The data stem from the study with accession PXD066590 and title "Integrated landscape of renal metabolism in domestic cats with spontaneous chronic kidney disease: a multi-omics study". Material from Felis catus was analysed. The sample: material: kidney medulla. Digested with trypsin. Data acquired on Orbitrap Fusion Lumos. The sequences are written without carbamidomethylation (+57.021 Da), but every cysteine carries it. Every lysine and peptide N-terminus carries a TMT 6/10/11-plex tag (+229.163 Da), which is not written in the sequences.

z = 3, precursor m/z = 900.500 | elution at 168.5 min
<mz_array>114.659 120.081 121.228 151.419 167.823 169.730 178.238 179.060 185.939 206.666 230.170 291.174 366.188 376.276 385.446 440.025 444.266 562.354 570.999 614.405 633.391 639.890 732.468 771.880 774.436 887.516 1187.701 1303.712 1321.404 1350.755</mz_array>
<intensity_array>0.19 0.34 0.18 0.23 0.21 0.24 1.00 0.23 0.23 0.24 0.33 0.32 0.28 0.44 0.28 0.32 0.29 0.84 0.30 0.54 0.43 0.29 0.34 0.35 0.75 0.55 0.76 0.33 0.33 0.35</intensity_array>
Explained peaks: 376.28 -> y1 +K | 562.35 -> y2 +W | 633.39 -> y3 +A | 732.47 -> y4 +V | 1187.70 -> y9 | 1350.76 -> y10 +Y | 614.41 -> b4 | 774.44 -> b5 +C | 887.52 -> b6 +L | 120.08 -> imm(F) | 230.17 -> tag ion
Sequence: ATLVCLISDFYPSGLTVAWK
Assignment confidence: probable
Alternative assignments: none in contention
Formula: C121[13C]8H201N25[15N]2O33S
Calculated mass: 2698.4810 Da
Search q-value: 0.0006